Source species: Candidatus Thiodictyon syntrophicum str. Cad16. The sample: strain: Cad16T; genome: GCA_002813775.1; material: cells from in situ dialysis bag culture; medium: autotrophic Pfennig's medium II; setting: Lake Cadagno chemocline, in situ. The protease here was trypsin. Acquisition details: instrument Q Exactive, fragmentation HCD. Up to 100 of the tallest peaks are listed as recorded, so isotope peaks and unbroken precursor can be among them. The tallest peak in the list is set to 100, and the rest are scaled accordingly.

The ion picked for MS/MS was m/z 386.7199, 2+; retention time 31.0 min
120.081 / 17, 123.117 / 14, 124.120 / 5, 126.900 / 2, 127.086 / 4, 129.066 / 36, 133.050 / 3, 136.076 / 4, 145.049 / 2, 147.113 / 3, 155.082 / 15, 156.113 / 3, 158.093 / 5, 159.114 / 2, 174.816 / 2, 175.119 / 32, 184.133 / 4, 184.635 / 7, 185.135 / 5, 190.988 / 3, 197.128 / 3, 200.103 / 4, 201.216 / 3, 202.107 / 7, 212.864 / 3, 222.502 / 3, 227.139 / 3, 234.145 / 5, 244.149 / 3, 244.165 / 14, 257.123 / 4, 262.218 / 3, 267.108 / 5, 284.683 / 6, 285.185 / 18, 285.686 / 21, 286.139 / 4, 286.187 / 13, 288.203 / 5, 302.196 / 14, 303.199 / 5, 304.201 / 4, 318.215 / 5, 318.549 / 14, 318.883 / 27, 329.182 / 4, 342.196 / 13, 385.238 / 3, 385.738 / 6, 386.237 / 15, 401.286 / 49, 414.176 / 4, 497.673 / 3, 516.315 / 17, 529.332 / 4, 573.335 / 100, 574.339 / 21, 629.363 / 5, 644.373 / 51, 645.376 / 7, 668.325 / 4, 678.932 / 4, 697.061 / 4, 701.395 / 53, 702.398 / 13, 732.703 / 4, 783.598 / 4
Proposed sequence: AGAGDLLR, probability 99%
Modified residues: none
Elemental formula: C32H57N11O11
Monoisotopic mass: 771.4239 Da
Mass error: +1.7 ppm
Bonds covered: 7 of 7
Protein: Phenylalanine--tRNA ligase beta subunit (pheT, A0A2K8UDP3)
Protein positions: 726-733
Taxon: Candidatus Thiodictyon
Order taken from the database: none
Matched peaks:
mz,ion
129.066,b2
158.093,y1-NH3
175.119,y1
200.103,b3
257.123,b4
286.139,GDL internal
288.203,y2
342.196,y7-H2O²⁺
401.286,y3
516.315,y4
573.335,y5
574.339,y5 iso1
644.373,y6
645.376,y6 iso1
701.395,y7
702.398,y7 iso1